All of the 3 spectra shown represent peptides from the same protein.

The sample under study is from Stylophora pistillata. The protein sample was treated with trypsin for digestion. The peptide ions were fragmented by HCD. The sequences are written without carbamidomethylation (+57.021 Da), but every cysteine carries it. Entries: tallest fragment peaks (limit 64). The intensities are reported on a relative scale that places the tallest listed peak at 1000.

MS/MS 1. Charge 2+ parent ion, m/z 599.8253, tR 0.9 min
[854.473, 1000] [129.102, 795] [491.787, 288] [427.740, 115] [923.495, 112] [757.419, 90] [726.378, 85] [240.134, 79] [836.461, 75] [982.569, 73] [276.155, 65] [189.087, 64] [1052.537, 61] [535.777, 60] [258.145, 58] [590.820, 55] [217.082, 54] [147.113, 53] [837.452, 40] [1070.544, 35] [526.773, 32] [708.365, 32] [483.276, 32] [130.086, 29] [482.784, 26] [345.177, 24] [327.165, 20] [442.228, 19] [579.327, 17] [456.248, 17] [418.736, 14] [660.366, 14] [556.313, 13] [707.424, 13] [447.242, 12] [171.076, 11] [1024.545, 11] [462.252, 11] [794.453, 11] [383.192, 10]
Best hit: SEKPPRVEEK
How sure: very strong, 99%
Other contenders: none
Peak identities: 147.11: y1+, 276.16: y2+, 660.37: y5+, 757.42: y6+, 854.47: y7+, 427.74: y7++, 982.57: y8+, 491.79: y8++, 556.31: y9++, 217.08: b2+, 345.18: b3+, 442.23: b4+, 794.45: b7+, 923.50: b8+, 462.25: b8++, 1052.54: b9+, 526.77: b9++, 129.10: y1-H2O+, 130.09: y1-NH3+, 258.15: y2-H2O+, 836.46: y7-H2O+, 837.45: y7-NH3+, 418.74: y7-H2O++, 482.78: y8-H2O++, 483.28: y8-NH3++, 327.17: b3-H2O+, 189.09: a2+, 1024.55: a9+, 590.82: parent-H2O++, 579.33: int(PPRVE), 708.37: int(PPRVEE)

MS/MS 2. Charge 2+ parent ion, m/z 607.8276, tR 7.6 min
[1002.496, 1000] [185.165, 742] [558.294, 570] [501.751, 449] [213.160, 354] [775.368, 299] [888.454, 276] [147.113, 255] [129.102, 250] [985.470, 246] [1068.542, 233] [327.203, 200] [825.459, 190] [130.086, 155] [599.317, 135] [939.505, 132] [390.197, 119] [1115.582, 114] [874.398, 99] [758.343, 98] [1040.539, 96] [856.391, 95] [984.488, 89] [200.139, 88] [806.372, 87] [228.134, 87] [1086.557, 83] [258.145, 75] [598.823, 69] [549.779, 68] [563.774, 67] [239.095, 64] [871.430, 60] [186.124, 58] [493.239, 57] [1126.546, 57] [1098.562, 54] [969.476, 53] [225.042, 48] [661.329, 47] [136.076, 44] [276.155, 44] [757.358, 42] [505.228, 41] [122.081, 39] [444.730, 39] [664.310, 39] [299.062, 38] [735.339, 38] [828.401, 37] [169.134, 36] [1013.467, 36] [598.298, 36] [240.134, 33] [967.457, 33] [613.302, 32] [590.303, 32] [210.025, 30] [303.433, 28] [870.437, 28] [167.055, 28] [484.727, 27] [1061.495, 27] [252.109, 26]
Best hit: VLNINRDNEK
How sure: very strong, 99%
Other contenders: none
Peak identities: 147.11: y1+, 276.16: y2+, 390.20: y3+, 505.23: y4+, 661.33: y5+, 775.37: y6+, 888.45: y7+, 444.73: y7++, 1002.50: y8+, 501.75: y8++, 1115.58: y9+, 558.29: y9++, 213.16: b2+, 327.20: b3+, 825.46: b7+, 939.51: b8+, 1068.54: b9+, 129.10: y1-H2O+, 130.09: y1-NH3+, 258.15: y2-H2O+, 757.36: y6-H2O+, 758.34: y6-NH3+, 870.44: y7-H2O+, 871.43: y7-NH3+, 984.49: y8-H2O+, 985.47: y8-NH3+, 493.24: y8-NH3++, 1098.56: y9-NH3+, 549.78: y9-NH3++, 185.17: a2+, 598.82: parent-H2O++, 599.32: parent-NH3++, 200.14: int(LN-CO), 228.13: int(LN)

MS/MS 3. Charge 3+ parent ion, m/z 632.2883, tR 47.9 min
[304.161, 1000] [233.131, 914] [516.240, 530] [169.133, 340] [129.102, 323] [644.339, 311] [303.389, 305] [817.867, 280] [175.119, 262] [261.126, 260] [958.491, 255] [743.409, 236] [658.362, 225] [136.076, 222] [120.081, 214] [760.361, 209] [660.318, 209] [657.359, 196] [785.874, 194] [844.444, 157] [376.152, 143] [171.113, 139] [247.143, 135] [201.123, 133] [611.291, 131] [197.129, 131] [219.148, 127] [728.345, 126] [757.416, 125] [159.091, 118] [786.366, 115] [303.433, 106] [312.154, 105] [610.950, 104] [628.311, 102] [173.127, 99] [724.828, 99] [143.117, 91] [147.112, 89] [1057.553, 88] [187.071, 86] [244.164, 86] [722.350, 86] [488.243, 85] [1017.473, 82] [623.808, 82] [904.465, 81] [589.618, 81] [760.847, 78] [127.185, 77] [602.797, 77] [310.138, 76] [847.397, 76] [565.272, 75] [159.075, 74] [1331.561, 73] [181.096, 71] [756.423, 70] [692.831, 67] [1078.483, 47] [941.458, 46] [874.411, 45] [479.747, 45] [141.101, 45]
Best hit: M[Oxidation]LDAEDM[Oxidation]VNTVKPDER
How sure: very strong, 99%
Other contenders: none
Peak identities: 175.12: y1+, 304.16: y2+, 516.24: y4+, 644.34: y5+, 743.41: y6+, 844.44: y7+, 958.49: y8+, 479.75: y8++, 1057.55: y9+, 602.80: y10++, 660.32: y11++, 724.83: y12++, 760.36: y13++, 817.87: y14++, 874.41: y15++, 261.13: b2+, 376.15: b3+, 941.46: y8-NH3+, 628.31: y11-CH4SO++, 785.87: y14-CH4SO++, 197.13: b2-CH4SO+, 312.15: b3-CH4SO+, 233.13: a2+, 610.95: parent-CH4SO+++, 159.08: int(DA-CO), 173.13: int(TV-CO), 187.07: int(DA), 201.12: int(TV), 611.29: parent-CH4SO+++ iso1

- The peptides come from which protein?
  Alpha-actinin-1 (ACTN1, A0A2B4S9F1).

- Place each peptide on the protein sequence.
  MLDAEDMVNTVKPDER (218-233), VLNINRDNEK (262-271), SEKPPRVEEK (319-328).

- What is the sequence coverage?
  Together they cover 36 out of 1423 residues (3%).